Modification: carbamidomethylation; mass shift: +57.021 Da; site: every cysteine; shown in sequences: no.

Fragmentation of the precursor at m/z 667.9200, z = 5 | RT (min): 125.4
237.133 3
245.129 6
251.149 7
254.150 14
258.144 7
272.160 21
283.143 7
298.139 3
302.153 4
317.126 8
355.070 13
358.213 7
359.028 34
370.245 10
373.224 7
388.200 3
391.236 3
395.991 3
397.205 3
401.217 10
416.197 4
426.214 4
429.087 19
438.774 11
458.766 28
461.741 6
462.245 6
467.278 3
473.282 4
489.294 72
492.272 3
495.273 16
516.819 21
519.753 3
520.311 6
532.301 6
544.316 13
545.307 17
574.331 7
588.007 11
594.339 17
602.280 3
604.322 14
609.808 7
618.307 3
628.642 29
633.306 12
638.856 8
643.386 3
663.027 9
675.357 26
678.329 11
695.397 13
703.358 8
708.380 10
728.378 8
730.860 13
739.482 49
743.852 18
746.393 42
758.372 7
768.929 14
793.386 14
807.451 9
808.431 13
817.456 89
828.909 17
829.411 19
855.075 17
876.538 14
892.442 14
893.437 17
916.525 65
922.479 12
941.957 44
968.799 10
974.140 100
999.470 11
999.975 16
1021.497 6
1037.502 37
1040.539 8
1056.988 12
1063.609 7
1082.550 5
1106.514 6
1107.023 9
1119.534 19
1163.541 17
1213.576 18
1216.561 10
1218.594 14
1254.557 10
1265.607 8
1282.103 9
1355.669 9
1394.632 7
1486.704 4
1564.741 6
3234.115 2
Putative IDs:
- VVGCPIFHVN[+0.9840]VDDPEAVMHVCNVAADWRK | about even
- VVGCPIFHVNVDDPEAVMHVCNVAADWRK isolated at M+1 | less likely
Protein: 2-oxoglutarate dehydrogenase, mitochondrial (ogdh-1, O61199); Residues: 471-499
Marked peaks (best match):
298.139,internal PEA
302.153,internal AVM
317.126,internal VGC
358.213,internal PIF
388.200,a4
416.197,b4
489.294,y3
495.273,internal PIFH
594.339,internal PIFHV
604.322,y4
609.808,y10^2
675.357,y5
678.329,y11^2
728.378,y6-H2O
743.852,y12^2
746.393,y6
793.386,y13^2
828.909,y14^2
829.411,y14^2 iso1
855.075,y22^3
892.442,b8-H2O
893.437,y15^2
941.957,y16^2
974.140,y25^3
999.470,y17^2
999.975,y17^2 iso1
1056.988,y18^2
1106.514,y19^2
1107.023,y19^2 iso1
1119.534,y9
1213.576,y21^2
1218.594,y10
1282.103,y22^2
1355.669,y11
1486.704,y12

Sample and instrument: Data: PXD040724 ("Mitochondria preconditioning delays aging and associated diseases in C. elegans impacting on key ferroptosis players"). The sample originates from Caenorhabditis elegans. Conditions of this sample: material: whole worms; extract: tryptic digest of worm lysate. Proteins were digested with trypsin. Source instrument: Q Exactive.